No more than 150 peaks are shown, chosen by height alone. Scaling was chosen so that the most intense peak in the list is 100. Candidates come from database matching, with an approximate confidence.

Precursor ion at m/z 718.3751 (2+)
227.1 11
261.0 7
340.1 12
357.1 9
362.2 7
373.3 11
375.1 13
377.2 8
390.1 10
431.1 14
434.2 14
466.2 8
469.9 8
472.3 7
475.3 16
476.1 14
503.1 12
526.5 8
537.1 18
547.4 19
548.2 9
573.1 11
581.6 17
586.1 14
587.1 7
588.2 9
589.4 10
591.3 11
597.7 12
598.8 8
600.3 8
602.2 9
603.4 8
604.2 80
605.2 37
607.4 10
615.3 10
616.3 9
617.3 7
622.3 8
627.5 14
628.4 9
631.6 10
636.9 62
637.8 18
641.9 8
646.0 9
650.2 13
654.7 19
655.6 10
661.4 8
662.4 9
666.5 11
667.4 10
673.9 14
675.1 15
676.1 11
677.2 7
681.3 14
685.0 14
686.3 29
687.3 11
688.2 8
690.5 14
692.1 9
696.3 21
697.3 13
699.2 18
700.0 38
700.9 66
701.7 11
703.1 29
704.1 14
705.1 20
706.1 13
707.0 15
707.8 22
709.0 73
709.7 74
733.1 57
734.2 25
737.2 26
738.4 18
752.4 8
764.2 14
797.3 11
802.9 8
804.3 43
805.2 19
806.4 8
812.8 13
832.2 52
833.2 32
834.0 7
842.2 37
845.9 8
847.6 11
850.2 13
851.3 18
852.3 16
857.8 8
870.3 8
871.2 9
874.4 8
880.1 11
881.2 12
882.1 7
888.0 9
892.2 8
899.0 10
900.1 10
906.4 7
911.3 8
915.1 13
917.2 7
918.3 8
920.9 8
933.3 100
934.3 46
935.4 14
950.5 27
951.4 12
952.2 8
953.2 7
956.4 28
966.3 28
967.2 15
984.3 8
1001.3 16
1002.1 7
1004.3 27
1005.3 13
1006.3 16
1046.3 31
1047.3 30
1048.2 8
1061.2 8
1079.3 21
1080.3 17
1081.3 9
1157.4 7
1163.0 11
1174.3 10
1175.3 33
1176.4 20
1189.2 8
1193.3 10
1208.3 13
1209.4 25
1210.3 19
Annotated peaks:
* 375.1 = y(3)
* 604.2 = y(6)
* 733.1 = y(7)
* 832.2 = y(8)
* 933.3 = y(9)
* 1046.3 = y(10)
* 1175.3 = y(11)
* 636.9 = y(12)^2
* 261.0 = b(2)
* 390.1 = b(3)
* 503.1 = b(4)
* 703.1 = b(6)
* 1061.2 = b(10)
* 1157.4 = y(11)-H2O
* 871.2 = b(8)-H2O
* 362.2 = a(3)
* 586.1 = b(5)-H2O or y(6)-H2O
* 709.0 = precursor-H2O^2
* 605.2 = y(6)+i
* 704.1 = b(6)+i
* 734.2 = y(7)+i
* 833.2 = y(8)+i
* 934.3 = y(9)+i
* 1176.4 = y(11)+i
Sequences that fit:
1. YPELTVEGATSIR 99%
Modified residues: none | Molecular formula: C63H102N16O22 | Explained intensity: 30% | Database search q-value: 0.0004 | Taxon: Ceratopteris richardii | Order taken from the database: G8-T10, S11-R13

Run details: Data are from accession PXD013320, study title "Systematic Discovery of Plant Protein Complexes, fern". Sample origin: Ceratopteris richardii. Conditions of this sample: run type: fraction series; material: frond extract; extract: native extract, size exclusion chromatography. The sample was digested using trypsin. Instrument: Orbitrap Fusion. Low-resolution MS/MS; allow 0.5 m/z on fragment masses.